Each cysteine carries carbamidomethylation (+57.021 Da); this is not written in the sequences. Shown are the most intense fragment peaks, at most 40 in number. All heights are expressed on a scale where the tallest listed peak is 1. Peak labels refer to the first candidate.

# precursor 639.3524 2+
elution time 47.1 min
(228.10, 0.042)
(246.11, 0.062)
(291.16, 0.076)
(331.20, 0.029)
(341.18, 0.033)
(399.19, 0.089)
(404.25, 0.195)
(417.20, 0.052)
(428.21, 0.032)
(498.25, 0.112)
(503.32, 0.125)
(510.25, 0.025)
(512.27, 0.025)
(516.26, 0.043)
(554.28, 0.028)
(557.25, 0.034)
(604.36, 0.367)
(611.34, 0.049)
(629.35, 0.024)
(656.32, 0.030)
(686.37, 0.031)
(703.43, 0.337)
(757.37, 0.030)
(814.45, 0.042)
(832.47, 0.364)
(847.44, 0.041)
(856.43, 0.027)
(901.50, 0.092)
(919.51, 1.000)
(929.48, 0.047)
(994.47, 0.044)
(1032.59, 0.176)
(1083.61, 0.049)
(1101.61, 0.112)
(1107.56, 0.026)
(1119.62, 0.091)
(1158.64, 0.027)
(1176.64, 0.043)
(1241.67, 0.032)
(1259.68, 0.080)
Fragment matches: y7 832.47, y8 919.51, y9 1032.59, y10 1119.62, y11 1176.64, b3 246.11, y8-H2O 901.50, y10-H2O 1101.61, y11-H2O 1158.64, b3-H2O 228.10, b4-H2O 341.18, b5-H2O 428.21, b9-H2O 856.43
Likeliest peptide: TGSLSISDIRTK - 0.80 / TGSLSIDSIRTK - 0.10
Neutral mass: 1276.690 Da

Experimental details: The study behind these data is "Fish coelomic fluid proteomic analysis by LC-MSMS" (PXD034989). The proteins were cleaved with trypsin. Acquisition was done on timsTOF Pro.